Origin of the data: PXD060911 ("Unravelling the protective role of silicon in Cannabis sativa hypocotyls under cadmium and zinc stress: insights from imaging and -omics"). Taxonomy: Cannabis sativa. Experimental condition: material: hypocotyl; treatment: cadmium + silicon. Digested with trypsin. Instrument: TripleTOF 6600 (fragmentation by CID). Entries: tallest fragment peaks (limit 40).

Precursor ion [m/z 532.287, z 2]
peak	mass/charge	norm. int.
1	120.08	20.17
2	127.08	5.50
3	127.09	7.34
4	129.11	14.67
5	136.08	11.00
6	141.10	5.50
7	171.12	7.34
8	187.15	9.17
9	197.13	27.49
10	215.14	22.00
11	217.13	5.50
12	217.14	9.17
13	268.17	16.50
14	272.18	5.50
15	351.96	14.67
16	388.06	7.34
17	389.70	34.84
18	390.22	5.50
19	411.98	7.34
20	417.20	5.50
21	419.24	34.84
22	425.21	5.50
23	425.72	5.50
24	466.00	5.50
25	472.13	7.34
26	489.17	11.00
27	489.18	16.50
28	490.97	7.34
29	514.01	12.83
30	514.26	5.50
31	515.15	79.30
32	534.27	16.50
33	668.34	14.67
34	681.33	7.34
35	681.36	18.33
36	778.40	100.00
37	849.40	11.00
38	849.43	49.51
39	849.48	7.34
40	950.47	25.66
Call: LTAPFDFPR
ID confidence: 99%
PTMs: none
Calculated mass: 1062.5498 Da
Share of listed intensity explained: 52%
Cleavages seen: 7 of 8
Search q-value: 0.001
Precursor neutral mass: 1062.559 Da
Residues the ladder does not order: P8-R9
Explained peaks:
imm(F): 120.08
a2: 187.15
b2-18: 197.13
b2: 215.14
y2: 272.18
y6^2+: 389.70
y3: 419.24
y7^2+: 425.21
y4: 534.27
y5: 681.33
y6: 778.40
y7: 849.43
y8: 950.47